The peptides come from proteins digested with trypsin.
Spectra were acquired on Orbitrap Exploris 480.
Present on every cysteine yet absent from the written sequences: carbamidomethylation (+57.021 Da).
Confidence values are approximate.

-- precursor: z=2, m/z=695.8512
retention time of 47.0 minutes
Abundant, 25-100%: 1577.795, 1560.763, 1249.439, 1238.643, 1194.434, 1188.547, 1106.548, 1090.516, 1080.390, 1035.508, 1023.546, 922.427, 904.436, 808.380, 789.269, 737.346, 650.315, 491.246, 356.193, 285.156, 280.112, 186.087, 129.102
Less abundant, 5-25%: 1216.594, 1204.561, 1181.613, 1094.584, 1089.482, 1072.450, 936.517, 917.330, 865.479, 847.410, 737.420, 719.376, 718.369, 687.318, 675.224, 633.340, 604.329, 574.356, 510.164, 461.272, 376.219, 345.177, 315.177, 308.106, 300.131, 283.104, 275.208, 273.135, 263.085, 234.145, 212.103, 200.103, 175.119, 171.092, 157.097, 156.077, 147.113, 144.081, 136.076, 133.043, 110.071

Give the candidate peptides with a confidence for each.
GVQAINASPDQYK
Conf.: firm, 99%

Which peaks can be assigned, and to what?
922.427 → y8
129.102 → a2
650.315 → y5
1106.548 → y10
1035.508 → y9
737.346 → y6
285.156 → b3
356.193 → b4
808.380 → y7
1216.594 → y11-18
136.076 → Imm-Y
147.113 → y1
157.097 → b2

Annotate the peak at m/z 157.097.
m/z 157.097 is due to b2, that is, the first 2 residues (GV), charge 1+.